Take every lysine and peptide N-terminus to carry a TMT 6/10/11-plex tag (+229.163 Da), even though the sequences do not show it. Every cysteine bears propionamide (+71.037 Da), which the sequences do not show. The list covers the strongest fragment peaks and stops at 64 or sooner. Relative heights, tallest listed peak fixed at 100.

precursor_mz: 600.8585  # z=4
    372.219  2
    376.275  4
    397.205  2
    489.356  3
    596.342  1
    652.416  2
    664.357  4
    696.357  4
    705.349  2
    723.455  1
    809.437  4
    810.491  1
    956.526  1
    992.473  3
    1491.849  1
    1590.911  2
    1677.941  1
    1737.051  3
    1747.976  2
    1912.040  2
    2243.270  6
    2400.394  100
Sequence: RYDEIVKEVSAYIK
P(correct): 99%
Modified residues: only the fixed ones
Error: +0.7 ppm
Share of listed intensity explained: 85%
Cleavages seen: 8 of 13
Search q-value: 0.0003
Taxon: Mus musculus
Observed mass: 2399.405 Da
Stretches of unproven order: R1-D3, I5-E8
Identified fragments: y1 (376.275), b4 2+ (397.205), y2 (489.356), parent-H2O 4+ (596.342), y3 (652.416), b3 (664.357), y4 (723.455), y5 (810.491), b12 2+ (956.526), b8 (1491.849), b9 (1590.911), b10 (1677.941), y11 (1737.051), b12 (1912.040), parent (2400.394)

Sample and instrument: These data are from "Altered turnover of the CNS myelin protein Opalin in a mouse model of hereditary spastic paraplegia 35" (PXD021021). The material is from Mus musculus. Experimental condition: material: brain myelin; mixed conditions: wild type and FA2H knockout at 6, 13 and 17 months. Digestion of the proteins employed trypsin. Measured on LTQ Orbitrap Velos. Note that fragments of known charge are reported as if singly charged.